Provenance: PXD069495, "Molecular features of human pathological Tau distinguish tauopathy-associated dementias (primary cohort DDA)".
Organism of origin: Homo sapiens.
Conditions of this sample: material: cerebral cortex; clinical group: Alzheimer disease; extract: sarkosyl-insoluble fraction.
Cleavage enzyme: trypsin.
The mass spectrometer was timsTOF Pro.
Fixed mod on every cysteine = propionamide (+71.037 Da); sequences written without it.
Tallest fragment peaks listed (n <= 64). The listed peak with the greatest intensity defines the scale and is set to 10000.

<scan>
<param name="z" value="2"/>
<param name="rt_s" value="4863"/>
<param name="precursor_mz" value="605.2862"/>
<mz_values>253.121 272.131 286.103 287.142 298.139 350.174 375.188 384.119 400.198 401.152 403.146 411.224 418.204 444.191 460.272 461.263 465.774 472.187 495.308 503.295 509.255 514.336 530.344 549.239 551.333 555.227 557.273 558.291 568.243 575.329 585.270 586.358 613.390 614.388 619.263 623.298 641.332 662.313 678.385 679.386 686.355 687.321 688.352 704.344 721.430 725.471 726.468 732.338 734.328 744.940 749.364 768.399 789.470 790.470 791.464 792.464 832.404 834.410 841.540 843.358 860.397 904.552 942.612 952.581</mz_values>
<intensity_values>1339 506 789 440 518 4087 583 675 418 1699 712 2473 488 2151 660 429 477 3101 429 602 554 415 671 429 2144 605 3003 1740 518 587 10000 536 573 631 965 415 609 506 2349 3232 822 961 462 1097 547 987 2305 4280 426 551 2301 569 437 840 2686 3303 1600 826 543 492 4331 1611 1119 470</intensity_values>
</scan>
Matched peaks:
253.12 → y2
298.14 → PEA internal
350.17 → y3
401.15 → b3
411.22 → PEAI internal
444.19 → a4
472.19 → b4
557.27 → a5
558.29 → PEAIF internal
585.27 → b5
686.36 → PEAIFQ internal
704.34 → a6
732.34 → b6
832.40 → a7
843.36 → b7-NH3
860.40 → b7
Peptide: CPEAIFQPSF
P(correct): 50%
Runners-up: CPEALFQPSF (confidence 50%)
Neutral mass: 1208.558 Da